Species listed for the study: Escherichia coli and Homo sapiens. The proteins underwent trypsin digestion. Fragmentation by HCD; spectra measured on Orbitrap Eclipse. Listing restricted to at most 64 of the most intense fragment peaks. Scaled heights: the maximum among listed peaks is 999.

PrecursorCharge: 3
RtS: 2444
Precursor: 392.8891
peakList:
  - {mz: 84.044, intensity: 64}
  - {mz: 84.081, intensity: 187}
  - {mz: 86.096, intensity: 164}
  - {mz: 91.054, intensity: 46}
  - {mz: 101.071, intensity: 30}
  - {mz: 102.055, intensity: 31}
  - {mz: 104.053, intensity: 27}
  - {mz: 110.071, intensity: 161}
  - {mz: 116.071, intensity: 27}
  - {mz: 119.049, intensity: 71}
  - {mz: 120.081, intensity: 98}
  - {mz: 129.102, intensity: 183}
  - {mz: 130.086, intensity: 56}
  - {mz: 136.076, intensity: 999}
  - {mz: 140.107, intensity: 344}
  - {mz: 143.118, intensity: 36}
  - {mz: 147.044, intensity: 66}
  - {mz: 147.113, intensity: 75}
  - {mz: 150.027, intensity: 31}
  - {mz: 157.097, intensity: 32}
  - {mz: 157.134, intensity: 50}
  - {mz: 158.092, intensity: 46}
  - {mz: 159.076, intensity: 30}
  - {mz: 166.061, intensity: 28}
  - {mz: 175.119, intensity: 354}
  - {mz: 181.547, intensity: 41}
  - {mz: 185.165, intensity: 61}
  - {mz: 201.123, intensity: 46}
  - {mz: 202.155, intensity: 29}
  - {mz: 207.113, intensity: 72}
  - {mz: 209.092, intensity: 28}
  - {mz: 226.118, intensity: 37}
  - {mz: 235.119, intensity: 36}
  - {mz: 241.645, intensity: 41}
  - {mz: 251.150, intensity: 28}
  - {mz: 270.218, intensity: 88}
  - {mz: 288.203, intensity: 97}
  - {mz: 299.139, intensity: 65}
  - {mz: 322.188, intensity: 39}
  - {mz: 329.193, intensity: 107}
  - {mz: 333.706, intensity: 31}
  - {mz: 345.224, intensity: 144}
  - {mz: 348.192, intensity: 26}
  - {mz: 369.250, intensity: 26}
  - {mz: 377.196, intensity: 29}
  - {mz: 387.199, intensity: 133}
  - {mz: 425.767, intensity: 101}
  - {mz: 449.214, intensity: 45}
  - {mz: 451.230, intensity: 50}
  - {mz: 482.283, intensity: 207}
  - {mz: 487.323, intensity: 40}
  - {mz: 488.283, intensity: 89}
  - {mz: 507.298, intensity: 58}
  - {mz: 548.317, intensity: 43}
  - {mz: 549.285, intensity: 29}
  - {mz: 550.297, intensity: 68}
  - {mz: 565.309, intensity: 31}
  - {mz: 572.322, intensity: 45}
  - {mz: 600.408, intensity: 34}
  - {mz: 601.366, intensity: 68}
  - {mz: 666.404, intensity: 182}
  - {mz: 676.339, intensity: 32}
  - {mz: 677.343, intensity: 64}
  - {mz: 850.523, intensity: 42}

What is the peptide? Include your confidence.
YYK[Propionyl]K[Propionyl]HGIR
Est. probability: 90%

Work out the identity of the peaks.
175.119  y1
288.203  y2
345.224  y3
482.283  y4
241.645  y4^2
666.404  y5
333.706  y5^2
850.523  y6
425.767  y6^2
507.298  y7^2
348.192  b4^2
158.092  y1-NH3
299.139  a2
322.188  int(K[Propionyl]H)
369.250  int(K[Propionyl]K[Propionyl])
86.096  immonium L/I
110.071  immonium H
136.076  immonium Y

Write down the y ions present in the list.
y1, y2, y3, y4, y5, y6 and y7.

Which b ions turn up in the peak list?
b4.